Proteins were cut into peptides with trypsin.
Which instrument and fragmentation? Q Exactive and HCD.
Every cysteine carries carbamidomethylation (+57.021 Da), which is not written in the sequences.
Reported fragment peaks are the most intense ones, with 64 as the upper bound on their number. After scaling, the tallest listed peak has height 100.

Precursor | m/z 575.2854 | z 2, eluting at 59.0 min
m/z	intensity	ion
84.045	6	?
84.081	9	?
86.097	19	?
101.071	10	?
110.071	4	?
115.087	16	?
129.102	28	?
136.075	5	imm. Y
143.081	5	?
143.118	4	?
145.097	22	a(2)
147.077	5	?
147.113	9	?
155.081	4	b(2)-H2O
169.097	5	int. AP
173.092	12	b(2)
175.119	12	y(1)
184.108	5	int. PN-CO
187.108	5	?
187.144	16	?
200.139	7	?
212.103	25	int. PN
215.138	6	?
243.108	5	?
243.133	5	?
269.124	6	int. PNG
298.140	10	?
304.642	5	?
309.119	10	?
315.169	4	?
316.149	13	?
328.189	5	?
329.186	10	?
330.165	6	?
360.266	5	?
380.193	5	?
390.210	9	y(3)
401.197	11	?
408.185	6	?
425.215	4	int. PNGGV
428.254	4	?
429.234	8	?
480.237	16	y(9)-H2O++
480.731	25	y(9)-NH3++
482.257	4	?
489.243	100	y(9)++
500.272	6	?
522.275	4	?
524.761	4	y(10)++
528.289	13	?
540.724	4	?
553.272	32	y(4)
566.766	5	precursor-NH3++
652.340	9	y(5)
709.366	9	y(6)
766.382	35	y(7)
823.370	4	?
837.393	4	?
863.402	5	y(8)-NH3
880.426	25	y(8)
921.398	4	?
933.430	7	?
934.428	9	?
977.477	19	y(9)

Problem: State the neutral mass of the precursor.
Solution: First m/z − 1.00728, then × 2: 1148.556 Da.

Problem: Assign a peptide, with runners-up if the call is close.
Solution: TAPNGGVYTNR
Confidence: 99%

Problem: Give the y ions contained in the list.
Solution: y1, y3, y4, y5, y6, y7, y8, y9 and y10.

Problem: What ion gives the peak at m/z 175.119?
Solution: The peak at m/z 175.119 belongs to y(1), i.e. the last residue (R), charge 1+.